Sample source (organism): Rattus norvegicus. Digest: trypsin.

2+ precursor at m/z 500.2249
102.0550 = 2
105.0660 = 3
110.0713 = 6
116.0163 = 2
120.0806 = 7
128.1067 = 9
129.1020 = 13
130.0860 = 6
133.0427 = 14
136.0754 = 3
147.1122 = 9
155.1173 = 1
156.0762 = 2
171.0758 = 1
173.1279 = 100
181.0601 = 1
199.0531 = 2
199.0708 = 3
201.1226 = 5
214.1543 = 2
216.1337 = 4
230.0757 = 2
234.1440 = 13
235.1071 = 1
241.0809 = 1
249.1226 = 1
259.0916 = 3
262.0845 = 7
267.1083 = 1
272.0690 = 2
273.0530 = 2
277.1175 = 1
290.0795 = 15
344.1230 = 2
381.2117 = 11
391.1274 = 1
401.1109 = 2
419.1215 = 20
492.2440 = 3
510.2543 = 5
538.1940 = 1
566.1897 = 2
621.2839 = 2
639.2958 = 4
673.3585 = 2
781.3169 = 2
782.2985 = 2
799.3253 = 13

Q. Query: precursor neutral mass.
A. Multiplying (m/z − 1.00728) by 2 gives a neutral mass of 998.435 Da.

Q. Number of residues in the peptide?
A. Residues: 8.

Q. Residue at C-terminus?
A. Lysine, K.

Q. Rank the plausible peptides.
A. SIC(cam)EEFSK
Probability: 0.99
Also possible: none found

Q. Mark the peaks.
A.
147.11: y(1) +K
234.14: y(2) +S
381.21: y(3) +F
510.25: y(4) +E
639.30: y(5) +E
799.33: y(6) +C(cam)
201.12: b(2) +SI
129.10: y(1)-H2O
130.09: y(1)-NH3
216.13: y(2)-H2O
492.24: y(4)-H2O
621.28: y(5)-H2O
781.32: y(6)-H2O
782.30: y(6)-NH3
173.13: a(2)
235.11: int FS
241.08: int EE-H2O
249.12: int EF-CO
259.09: int EE
262.08: int C(cam)E-CO
272.07: int C(cam)E-H2O
277.12: int EF
290.08: int C(cam)E
401.11: int C(cam)EE-H2O
419.12: int C(cam)EE
566.19: int C(cam)EEF
102.06: imm. E
120.08: imm. F
133.04: imm. C(cam)

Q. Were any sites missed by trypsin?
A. Zero.

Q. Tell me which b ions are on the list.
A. b2.